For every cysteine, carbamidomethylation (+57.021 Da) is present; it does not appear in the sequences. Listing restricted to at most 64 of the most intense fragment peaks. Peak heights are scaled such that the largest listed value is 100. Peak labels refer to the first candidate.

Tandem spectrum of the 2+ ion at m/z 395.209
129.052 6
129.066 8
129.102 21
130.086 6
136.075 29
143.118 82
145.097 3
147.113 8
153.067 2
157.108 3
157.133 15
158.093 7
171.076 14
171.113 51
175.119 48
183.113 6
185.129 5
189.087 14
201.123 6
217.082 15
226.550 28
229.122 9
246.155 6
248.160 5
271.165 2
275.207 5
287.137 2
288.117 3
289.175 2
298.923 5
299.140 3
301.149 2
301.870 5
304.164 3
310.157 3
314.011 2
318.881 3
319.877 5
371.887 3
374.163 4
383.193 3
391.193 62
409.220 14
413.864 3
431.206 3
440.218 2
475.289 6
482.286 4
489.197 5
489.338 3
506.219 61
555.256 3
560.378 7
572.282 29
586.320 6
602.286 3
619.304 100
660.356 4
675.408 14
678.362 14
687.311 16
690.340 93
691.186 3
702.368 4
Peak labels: y1 +R at 175.119; y2 +E at 304.164; y3 +S at 391.193; y4 +D at 506.219; y5 +L at 619.304; y5++ at 310.157; y6 +A at 690.340; b2 +VA at 171.113; y1-H2O at 157.108; y1-NH3 at 158.093; y2-NH3 at 287.137; y3-NH3 at 374.163; y4-NH3 at 489.197; y5-H2O++ at 301.149; a2 at 143.118; internal AL-CO at 157.133; internal AL at 185.129; internal SE-CO at 189.087; internal SE at 217.082
Peptide candidates:
- VALDSER, probability 99%
Mods: none; Formula: C32H56N10O13; Intensity explained: 63%; Backbone bonds with an ion: 6 of 6; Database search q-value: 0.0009; Measured neutral mass: 788.403 Da

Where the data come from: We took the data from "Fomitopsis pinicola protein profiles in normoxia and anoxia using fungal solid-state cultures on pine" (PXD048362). Organism: Fomitopsis pinicola. Digest: trypsin. Acquisition instrument: Orbitrap Exploris 480.